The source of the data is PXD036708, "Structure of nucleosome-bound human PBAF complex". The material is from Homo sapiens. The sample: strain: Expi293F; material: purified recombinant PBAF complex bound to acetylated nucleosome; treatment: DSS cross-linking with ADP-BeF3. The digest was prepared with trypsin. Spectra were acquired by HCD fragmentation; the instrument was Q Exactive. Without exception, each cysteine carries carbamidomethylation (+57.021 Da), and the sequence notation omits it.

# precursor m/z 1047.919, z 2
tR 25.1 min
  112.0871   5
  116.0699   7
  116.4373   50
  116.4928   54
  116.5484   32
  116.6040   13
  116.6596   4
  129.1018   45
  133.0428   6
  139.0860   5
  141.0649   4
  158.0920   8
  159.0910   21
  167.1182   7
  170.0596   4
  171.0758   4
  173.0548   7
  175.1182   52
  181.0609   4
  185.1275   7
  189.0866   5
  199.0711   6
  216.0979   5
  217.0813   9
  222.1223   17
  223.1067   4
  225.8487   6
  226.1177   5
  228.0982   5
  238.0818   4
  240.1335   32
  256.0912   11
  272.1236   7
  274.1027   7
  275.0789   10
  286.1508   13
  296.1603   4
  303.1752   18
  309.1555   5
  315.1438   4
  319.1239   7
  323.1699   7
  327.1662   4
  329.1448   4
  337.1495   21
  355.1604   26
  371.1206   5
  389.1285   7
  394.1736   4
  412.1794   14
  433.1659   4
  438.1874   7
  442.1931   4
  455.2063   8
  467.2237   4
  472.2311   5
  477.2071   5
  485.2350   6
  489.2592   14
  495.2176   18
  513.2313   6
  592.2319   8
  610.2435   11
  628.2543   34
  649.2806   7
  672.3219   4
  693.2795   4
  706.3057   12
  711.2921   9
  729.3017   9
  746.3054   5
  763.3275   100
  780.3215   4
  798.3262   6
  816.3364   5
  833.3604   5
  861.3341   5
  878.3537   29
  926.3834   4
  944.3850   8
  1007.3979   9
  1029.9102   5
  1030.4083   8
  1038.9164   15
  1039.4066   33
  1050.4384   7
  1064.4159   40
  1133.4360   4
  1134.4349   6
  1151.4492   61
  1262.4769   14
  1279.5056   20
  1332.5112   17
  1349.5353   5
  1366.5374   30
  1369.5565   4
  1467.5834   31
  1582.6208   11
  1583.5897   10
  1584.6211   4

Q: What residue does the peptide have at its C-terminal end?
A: Residue: arginine (R).

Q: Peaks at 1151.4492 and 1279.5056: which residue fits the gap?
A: That is a gap of 128.0564, so it matches glutamine (Q) (residue mass 128.0586).

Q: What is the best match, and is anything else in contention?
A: [Gln->pyro-Glu]-QKDGTDTSQSGEDGGCWQR (99%)

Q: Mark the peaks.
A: Imm-R-17 112.0871, Imm-C(cam) 133.0428, y1-17 158.0920, Imm-W 159.0910, internal TS-18 171.0758, internal DG 173.0548, y1 175.1182, internal TS 189.0866, internal TD-18 199.0711, internal SQ 216.0979, internal TD 217.0813, b2-18 222.1223, b2-17 223.1067, b2 240.1335, internal DGT-18 256.0912, internal DGT 274.1027, internal GGC 275.0789, y2-17 286.1508, y2 303.1752, internal WQ 315.1438, a3 327.1662, b3-18 337.1495, b3 355.1604, internal DGTD 389.1285, b4-18 394.1736, b4 412.1794, y3-17 472.2311, a5 485.2350, y3 489.2592, b5-18 495.2176, b5 513.2313, b6-18 610.2435, b6 628.2543, y4 649.2806, y5 706.3057, b7-18 711.2921, b7 729.3017, y6-17 746.3054, y6 763.3275, b8-18 798.3262, b8 816.3364, y7-17 861.3341, y7 878.3537, b9-18 926.3834, b9 944.3850, y8 1007.3979, parent-18(2+) 1038.9164, parent-17(2+) 1039.4066, y9 1064.4159, y10-18 1133.4360, y10 1151.4492, y11-17 1262.4769, y11 1279.5056, b13 1332.5112, y12 1366.5374, y13 1467.5834, y14 1582.6208

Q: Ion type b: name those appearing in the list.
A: b2, b3, b4, b5, b6, b7, b8, b9 and b13.

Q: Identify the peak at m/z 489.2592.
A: What appears at m/z 489.2592 is y3, namely the last 3 residues (WQR), charge 1+.

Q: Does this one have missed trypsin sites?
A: 1, C-terminal to K2.